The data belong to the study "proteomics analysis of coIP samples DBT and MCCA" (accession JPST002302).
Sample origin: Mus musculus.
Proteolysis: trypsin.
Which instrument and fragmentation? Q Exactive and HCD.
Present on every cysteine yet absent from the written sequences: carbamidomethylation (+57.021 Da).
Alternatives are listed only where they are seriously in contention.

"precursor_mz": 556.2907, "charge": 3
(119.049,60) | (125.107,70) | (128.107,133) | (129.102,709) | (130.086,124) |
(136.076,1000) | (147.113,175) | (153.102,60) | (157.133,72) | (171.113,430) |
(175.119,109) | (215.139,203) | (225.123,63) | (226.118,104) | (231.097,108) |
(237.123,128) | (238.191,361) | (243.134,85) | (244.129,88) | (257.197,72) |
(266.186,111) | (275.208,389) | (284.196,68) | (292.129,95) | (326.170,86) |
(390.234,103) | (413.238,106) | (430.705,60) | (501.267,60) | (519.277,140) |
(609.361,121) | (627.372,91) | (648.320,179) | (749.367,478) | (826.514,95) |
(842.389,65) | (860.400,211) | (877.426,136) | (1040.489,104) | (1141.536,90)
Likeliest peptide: (ac)-IKELTYQTEEDKK
Probability: 90%
Other possibilities: IK(ac)ELTYQTEEDKK, 5%
Modifications: acetylation on the N-terminus | Theoretical neutral mass: 1665.8461 Da | Precursor error: +2.5 ppm | Intensity explained: 76% | Backbone bonds with an ion: 11 of 12 | Protein match: Myosin-6 (Myh6, Q02566) | Position in protein: 1849-1861 | Organism: Mus musculus | Precursor neutral mass: 1665.850 Da
Peak identities under the best match:
(119.049,60) [?] | (125.107,70) [?] | (128.107,133) [a1] | (129.102,709) [y1-H2O] | (130.086,124) [y1-NH3] |
(136.076,1000) [Y immonium] | (147.113,175) [y1] | (153.102,60) [?] | (157.133,72) [?] | (171.113,430) [?] |
(175.119,109) [?] | (215.139,203) [internal-LT] | (225.123,63) [internal-EL-H2O] | (226.118,104) [?] | (231.097,108) [internal-TE] |
(237.123,128) [?] | (238.191,361) [?] | (243.134,85) [internal-EL] | (244.129,88) [internal-DK] | (257.197,72) [y2-H2O] |
(266.186,111) [b2-H2O] | (275.208,389) [y2] | (284.196,68) [b2] | (292.129,95) [internal-YQ] | (326.170,86) [?] |
(390.234,103) [y3] | (413.238,106) [b3] | (430.705,60) [y7-NH3^2+] | (501.267,60) [y4-H2O] | (519.277,140) [y4] |
(609.361,121) [b5-H2O] | (627.372,91) [b5] | (648.320,179) [y5] | (749.367,478) [y6] | (826.514,95) [?] |
(842.389,65) [?] | (860.400,211) [y7-NH3] | (877.426,136) [y7] | (1040.489,104) [y8] | (1141.536,90) [y9]